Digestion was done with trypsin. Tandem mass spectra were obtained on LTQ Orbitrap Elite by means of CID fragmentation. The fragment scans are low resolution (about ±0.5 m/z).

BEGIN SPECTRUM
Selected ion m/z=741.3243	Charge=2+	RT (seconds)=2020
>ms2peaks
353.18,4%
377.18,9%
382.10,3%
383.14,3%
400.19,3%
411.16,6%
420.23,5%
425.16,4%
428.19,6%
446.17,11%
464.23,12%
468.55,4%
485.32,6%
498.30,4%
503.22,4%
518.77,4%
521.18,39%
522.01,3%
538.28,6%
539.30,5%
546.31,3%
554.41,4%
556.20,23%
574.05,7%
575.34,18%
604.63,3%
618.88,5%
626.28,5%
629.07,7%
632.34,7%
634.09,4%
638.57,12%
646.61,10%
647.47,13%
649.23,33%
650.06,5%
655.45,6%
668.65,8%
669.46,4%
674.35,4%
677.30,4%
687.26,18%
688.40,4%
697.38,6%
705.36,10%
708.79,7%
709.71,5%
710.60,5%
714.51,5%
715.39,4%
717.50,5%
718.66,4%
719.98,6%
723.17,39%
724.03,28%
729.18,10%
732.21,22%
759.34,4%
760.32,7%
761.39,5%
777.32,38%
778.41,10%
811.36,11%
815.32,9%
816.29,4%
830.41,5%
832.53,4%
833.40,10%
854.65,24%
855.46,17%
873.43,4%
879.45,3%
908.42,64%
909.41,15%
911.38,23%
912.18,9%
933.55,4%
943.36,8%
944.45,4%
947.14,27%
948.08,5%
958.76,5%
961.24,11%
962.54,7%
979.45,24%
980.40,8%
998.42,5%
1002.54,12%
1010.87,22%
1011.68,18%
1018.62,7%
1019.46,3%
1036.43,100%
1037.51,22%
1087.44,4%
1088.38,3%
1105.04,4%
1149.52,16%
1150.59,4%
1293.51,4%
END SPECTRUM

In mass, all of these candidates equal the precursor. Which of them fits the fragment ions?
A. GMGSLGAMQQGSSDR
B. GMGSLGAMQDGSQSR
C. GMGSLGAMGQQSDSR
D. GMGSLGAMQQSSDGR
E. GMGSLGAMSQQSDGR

Selected: A, GMGSLGAMQQGSSDR. For the b and y ions, the match counts are 22 for A, 17 for B, 19 for C, 18 for D and 14 for E.

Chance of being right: 0.99
Ion assignments: 377.18 y3, 428.19 b5-H2O, 446.17 b5, 464.23 y4, 521.18 y5, 522.01 y5 iso1, 556.20 b7-H2O, 575.34 y11^2+, 632.34 y6-NH3, 647.47 y13^2+, 649.23 y6, 650.06 y6 iso1, 677.30 a8, 687.26 b8-H2O, 688.40 b8-H2O iso1, 705.36 b8, 732.21 p-H2O^2+, 759.34 y7-H2O, 760.32 y7-NH3, 777.32 y7, 778.41 y7 iso1, 815.32 b9-H2O, 833.40 b9, 908.42 y8, 909.41 y8 iso1, 943.36 b10-H2O, 979.45 y9, 980.40 y9 iso1, 1036.43 y10, 1037.51 y10 iso1, 1087.44 b12-H2O, 1149.52 y11, 1150.59 y11 iso1, 1293.51 y13